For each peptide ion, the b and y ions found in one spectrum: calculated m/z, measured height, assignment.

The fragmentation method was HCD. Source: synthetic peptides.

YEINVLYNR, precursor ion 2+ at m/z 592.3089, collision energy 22
175.119(30)[y1] 289.162(100)[y2] 293.113(999)[b2] 406.197(170)[b3] 446.256(180)[y7^2+] 452.225(350)[y3]
510.777(20)[y8^2+] 520.240(110)[b4] 565.309(749)[y4] 619.309(220)[b5] 664.378(220)[y5] 732.393(70)[b6]
778.421(599)[y6] 891.505(689)[y7] 895.456(20)[b7] 1020.547(70)[y8]

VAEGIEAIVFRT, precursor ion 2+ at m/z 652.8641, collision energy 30
120.066(30)[y1] 171.113(500)[b2] 276.167(80)[y2] 300.155(190)[b3] 357.177(210)[b4] 423.235(210)[y3]
470.261(100)[b5] 522.303(440)[y4] 593.335(20)[b11^2+] 599.304(30)[b6] 635.388(290)[y5] 670.341(60)[b7]
706.425(490)[y6] 783.425(20)[b8] 835.467(999)[y7] 948.551(120)[y8] 1005.573(500)[y9] 1134.615(280)[y10]
1205.652(100)[y11]

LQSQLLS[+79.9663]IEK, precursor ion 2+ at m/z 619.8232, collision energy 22
147.113(100)[y1] 242.150(629)[b2] 276.155(40)[y2] 329.182(100)[b3] 389.239(40)[y3] 457.241(60)[b4]
556.238(170)[y4] 563.281(130)[y9^2+] 570.325(110)[b5] 669.322(100)[y5] 683.409(60)[b6] 782.406(130)[y6]
997.497(999)[y8] 1092.534(30)[b9]

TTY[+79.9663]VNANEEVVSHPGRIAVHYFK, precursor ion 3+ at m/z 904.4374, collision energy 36
147.113(470)[y1] 203.103(509)[b2] 294.181(330)[y2] 446.132(779)[b3] 457.245(529)[y3] 545.201(210)[b4]
594.303(390)[y4] 706.383(250)[y12^2+] 755.917(160)[y13^2+] 805.452(180)[y14^2+] 991.516(200)[y17^2+] 1027.034(160)[y18^2+]
1084.056(290)[y19^2+] 1187.668(999)[y10] 1324.727(150)[y11] 1411.759(509)[y12] 1510.828(150)[y13]

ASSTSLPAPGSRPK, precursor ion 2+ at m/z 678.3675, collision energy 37
159.076(40)[b2] 246.108(10)[b3] 405.235(20)[y8^2+] 544.320(20)[y5] 641.373(200)[y6] 712.410(60)[y7]
809.463(999)[y8] 922.547(70)[y9] 1009.579(70)[y10] 1110.627(10)[y11]

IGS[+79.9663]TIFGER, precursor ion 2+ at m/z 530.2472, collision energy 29
171.113(180)[b2] 175.119(120)[y1] 304.162(20)[y2] 311.171(40)[y5^2+] 338.111(80)[b3] 361.183(390)[y3]
508.251(999)[y4] 621.336(380)[y5] 722.383(230)[y6] 889.382(130)[y7] 946.403(270)[y8]

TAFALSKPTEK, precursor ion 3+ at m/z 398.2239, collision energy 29
147.113(240)[y1] 173.092(709)[b2] 237.632(90)[y4^2+] 276.155(90)[y2] 301.679(30)[y5^2+] 320.160(90)[b3]
345.195(140)[y6^2+] 377.203(80)[y3] 391.198(40)[b4] 401.737(659)[y7^2+] 437.256(849)[y8^2+] 474.256(999)[y4]
510.790(819)[y9^2+] 546.308(330)[y10^2+] 602.351(190)[y5] 689.383(759)[y6] 802.467(549)[y7] 873.504(320)[y8]

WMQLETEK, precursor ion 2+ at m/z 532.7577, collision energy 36
147.113(416)[y1] 276.155(229)[y2] 318.127(166)[b2] 377.203(874)[y3] 446.186(62)[b3] 506.246(458)[y4]
619.330(708)[y5] 747.388(583)[y6] 878.429(999)[y7]

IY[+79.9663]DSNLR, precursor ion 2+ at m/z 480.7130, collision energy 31
175.119(120)[y1] 288.203(50)[y2] 357.121(170)[b2] 402.246(40)[y3] 472.148(50)[b3] 489.278(290)[y4]
604.305(629)[y5] 673.223(20)[b5] 847.335(999)[y6]

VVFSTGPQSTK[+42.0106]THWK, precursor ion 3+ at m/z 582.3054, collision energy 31
147.113(120)[y1] 199.144(569)[b2] 333.192(240)[y2] 346.213(20)[b3] 470.251(140)[y3] 529.275(40)[y8^2+]
571.299(180)[y4] 577.801(719)[y9^2+] 606.312(819)[y10^2+] 656.836(629)[y11^2+] 700.352(529)[y12^2+] 741.404(190)[y5]
773.886(999)[y13^2+] 823.420(90)[y14^2+] 842.452(300)[y6] 929.484(569)[y7] 1057.542(100)[y8] 1154.595(290)[y9]
1211.617(220)[y10] 1312.664(60)[y11] 1399.696(20)[y12]

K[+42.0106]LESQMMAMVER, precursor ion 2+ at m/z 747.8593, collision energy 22
175.119(110)[y1] 284.197(879)[b2] 304.162(280)[y2] 403.230(340)[y3] 413.239(559)[b3] 500.271(130)[b4]
534.270(300)[y4] 605.308(320)[y5] 628.330(190)[b5] 736.348(390)[y6] 759.371(190)[b6] 867.389(430)[y7]
890.411(80)[b7] 961.448(130)[b8] 995.447(250)[y8] 1082.479(619)[y9] 1092.489(140)[b9] 1191.557(100)[b10]
1211.522(999)[y10] 1324.606(90)[y11]

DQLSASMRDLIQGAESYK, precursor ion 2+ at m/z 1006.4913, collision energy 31
147.113(583)[y1] 244.093(999)[b2] 310.176(583)[y2] 357.177(333)[b3] 397.208(916)[y3] 526.251(416)[y4]
597.288(83)[y5] 654.309(749)[y6] 749.372(333)[y13^2+] 782.368(500)[y7] 828.406(83)[y15^2+] 884.949(83)[y16^2+]
889.420(166)[b8] 895.452(83)[y8] 948.978(833)[y17^2+] 1004.447(333)[b9] 1117.531(83)[b10] 1230.615(583)[b11]
1358.673(416)[b12] 1486.732(83)[b14]

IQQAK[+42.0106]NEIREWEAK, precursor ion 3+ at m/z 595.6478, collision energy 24
147.113(40)[y1] 218.150(40)[y2] 242.150(160)[b2] 370.208(20)[b3] 587.796(30)[y9^2+] 672.849(80)[y10^2+]
708.367(240)[y11^2+] 772.397(999)[y12^2+] 836.426(150)[y13^2+]

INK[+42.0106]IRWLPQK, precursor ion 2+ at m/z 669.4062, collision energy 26
147.113(130)[y1] 228.134(20)[b2] 275.171(20)[y2] 372.224(709)[y3] 398.240(110)[b3] 483.798(50)[b7^2+]
485.308(20)[y4] 532.324(60)[b8^2+] 555.843(70)[y8^2+] 596.353(80)[b9^2+] 612.864(160)[y9^2+] 667.425(40)[b5]
827.489(70)[y6] 853.504(90)[b6] 940.573(80)[y7] 966.588(999)[b7] 1110.678(50)[y8] 1191.700(210)[b9]